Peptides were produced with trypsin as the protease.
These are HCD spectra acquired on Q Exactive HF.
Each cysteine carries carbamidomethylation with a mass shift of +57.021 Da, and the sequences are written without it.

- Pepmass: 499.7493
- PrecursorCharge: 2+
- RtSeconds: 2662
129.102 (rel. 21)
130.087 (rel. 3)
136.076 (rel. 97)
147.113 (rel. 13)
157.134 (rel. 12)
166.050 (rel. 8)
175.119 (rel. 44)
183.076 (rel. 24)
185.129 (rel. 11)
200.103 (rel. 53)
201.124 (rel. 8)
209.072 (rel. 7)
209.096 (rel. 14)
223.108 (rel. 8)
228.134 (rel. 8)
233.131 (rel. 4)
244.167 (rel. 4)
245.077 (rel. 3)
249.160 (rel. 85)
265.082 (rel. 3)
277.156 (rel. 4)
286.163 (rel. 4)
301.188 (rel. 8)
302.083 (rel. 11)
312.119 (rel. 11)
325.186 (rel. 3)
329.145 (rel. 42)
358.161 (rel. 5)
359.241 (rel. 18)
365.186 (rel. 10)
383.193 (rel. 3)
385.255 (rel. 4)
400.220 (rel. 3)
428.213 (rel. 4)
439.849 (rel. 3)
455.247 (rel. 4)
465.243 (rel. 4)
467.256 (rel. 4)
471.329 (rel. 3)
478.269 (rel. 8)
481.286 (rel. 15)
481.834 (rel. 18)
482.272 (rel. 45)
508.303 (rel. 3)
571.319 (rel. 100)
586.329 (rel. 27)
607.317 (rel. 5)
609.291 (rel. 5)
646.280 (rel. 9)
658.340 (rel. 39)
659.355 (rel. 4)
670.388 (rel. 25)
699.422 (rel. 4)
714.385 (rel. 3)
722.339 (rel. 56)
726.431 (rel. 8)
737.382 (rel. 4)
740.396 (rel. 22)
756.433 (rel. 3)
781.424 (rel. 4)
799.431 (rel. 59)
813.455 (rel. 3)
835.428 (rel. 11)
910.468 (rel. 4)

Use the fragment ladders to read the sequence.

Precursor m/z = 499.7493, charge = 2+, neutral mass = 997.484 Da.

y series from the C-terminal end, starting value H2O + H+ (19.018):
y1 147.113: +128.095 = K
y3 365.186: +218.073 = a mass that would fit A + M(+15.99), or M + S
y4 478.269: +113.083 = L/I
y5 607.317: +129.048 = E
y6 722.339: +115.022 = D
y7 835.428: +113.089 = L/I
End of the y ladder to MH+: 163.06 = Y

What the steps support is YLDEL[gap 218.073]K; they leave the rest open. Read L as L or I.

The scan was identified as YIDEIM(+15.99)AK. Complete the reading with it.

- M(+15.99)A: calculated 218.073, observed 218.073
Peptide mass: 997.479 Da (calculated).

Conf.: 0.90
Identified fragments: 147.11 = y1+, 365.19 = y3+, 478.27 = y4+, 607.32 = y5+, 722.34 = y6+, 835.43 = y7+, 277.16 = b2+, 129.10 = y1-H2O+, 130.09 = y1-NH3+, 201.12 = y2-NH3+, 301.19 = y3-CH4SO+, 658.34 = y6-CH4SO+, 249.16 = a2+, 358.16 = internal IDE, 136.08 = imm. Y
Looks chimeric with: AQEVPDAIR [z=2] - 175.12 = y1+, 200.10 = b2+, 329.15 = b3+, 359.24 = y3+, 428.21 = b4+, 571.32 = y5+, 670.39 = y6+, 799.43 = y7+